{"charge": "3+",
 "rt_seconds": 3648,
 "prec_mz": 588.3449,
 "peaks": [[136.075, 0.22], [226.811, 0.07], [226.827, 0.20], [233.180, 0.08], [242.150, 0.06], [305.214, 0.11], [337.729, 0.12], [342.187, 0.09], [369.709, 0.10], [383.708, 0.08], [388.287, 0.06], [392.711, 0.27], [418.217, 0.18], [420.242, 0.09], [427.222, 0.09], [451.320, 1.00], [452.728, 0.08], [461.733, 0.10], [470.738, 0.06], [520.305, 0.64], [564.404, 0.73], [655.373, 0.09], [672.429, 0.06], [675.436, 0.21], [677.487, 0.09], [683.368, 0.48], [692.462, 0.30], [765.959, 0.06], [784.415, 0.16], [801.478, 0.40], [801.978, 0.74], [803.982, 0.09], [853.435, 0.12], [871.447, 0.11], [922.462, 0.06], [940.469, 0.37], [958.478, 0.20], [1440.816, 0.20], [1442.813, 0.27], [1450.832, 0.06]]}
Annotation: [(451.320, "y1+"), (564.404, "y2+"), (692.462, "y3+"), (520.305, "b2+"), (683.368, "b3+"), (784.415, "b4+"), (871.447, "b5+"), (958.478, "b6+"), (675.436, "y3-NH3+"), (853.435, "b5-H2O+"), (940.469, "b6-H2O+"), (655.373, "a3+"), (242.150, "internal LQ"), (136.075, "immonium Y"), (305.214, "cleaved tag")]
Ranked matches:
* [TMTpro]-SQYTSSLQLK[TMTpro] (99%)
Modified residues: a TMTpro tag on the N-terminus and a TMTpro tag on K10
Elemental formula: C66[13C]14H133N15[15N]4O24
Theoretical neutral mass: 1762.0122 Da
Error: +0.4 ppm
Intensity explained: 57%
Backbone bonds with an ion: 8 of 9
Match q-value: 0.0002
Protein match: Cell shape-determining protein MreC (mreC, Q6MKE1)
Residues: 235-244
Precursor neutral mass: 1762.013 Da
Residues whose order the peaks leave open: S1-Q2

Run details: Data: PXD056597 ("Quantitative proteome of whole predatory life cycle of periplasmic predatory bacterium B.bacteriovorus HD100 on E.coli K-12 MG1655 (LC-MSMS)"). Species: Bdellovibrio bacteriovorus HD100. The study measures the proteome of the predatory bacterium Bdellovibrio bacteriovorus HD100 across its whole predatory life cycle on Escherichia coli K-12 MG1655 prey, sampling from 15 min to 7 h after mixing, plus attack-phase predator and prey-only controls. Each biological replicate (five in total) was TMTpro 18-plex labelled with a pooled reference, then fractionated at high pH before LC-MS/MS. Sample details: strain: HD100 and K-12 MG1655; material: cell pellet; genotype: wild type; medium: Ca/HEPES buffer. The proteins underwent trypsin digestion. The mass spectrometer was Orbitrap Fusion Lumos.